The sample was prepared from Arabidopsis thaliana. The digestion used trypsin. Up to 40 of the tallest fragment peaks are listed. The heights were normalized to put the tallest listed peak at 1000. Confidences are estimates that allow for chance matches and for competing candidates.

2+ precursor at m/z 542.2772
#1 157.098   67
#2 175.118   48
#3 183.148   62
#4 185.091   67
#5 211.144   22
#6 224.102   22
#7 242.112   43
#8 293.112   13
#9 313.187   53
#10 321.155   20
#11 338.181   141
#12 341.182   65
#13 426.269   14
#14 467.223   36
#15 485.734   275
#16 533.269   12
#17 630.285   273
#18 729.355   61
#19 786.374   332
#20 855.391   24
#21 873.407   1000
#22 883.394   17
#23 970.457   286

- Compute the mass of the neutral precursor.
  1082.540 Da, obtained as 2 × (m/z − 1.00728).

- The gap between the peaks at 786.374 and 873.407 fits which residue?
  A residue mass of 87.032, that of serine (S), matches the observed gap of 87.033.

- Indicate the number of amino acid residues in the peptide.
  9 residues.

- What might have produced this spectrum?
  * LPSGVYEYR 99%

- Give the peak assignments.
  157.098: internal GV, 175.118: y1, 183.148: a2, 185.091: internal PS, 211.144: b2, 224.102: internal PSG-H2O, 242.112: internal PSG, 293.112: internal YE, 321.155: y2-NH3, 338.181: y2, 341.182: internal PSGV, 467.223: y3, 485.734: y8++, 533.269: precursor-H2O++, 630.285: y4, 729.355: y5, 786.374: y6, 855.391: y7-H2O, 873.407: y7, 970.457: y8

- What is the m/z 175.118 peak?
  The peak at m/z 175.118 is assigned to y1, which represents the last residue (R), charge 1+.

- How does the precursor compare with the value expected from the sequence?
  The calculated m/z comes out at 542.2771, for an error of +0.2 ppm.

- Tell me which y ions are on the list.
  y1, y2, y3, y4, y5, y6, y7 and y8.

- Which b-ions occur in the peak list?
  b2.